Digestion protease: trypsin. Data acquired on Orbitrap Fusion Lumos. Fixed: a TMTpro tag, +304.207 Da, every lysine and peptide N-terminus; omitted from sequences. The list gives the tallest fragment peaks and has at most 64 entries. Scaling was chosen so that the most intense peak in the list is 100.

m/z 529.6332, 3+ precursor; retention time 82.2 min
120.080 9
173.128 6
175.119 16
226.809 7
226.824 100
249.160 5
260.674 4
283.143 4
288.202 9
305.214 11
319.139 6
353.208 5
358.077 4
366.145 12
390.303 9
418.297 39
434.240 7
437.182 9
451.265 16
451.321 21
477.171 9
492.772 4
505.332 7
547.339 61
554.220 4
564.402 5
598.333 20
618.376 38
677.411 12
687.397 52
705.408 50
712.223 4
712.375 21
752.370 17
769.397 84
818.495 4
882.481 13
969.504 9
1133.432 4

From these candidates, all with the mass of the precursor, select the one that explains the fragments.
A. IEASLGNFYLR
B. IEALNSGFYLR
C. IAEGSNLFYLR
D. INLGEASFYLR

Option A: IEASLGNFYLR. Matched b and y ions stand at 13 for A, 8 for B, 7 for C and 5 for D.

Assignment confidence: firm, 99%
Assigned peaks: immonium F 120.080; y1+ 175.119; y2+ 288.202; intact tag 305.214; int(GNF) 319.139; a1+ 390.303; b1+ 418.297; y3-NH3+ 434.240; y3+ 451.265; b2+ 547.339; y4+ 598.333; b3+ 618.376; a4+ 677.411; b4-H2O+ 687.397; b4+ 705.408; y5+ 712.375; y6-NH3+ 752.370; y6+ 769.397; b5+ 818.495; y7+ 882.481; y8+ 969.504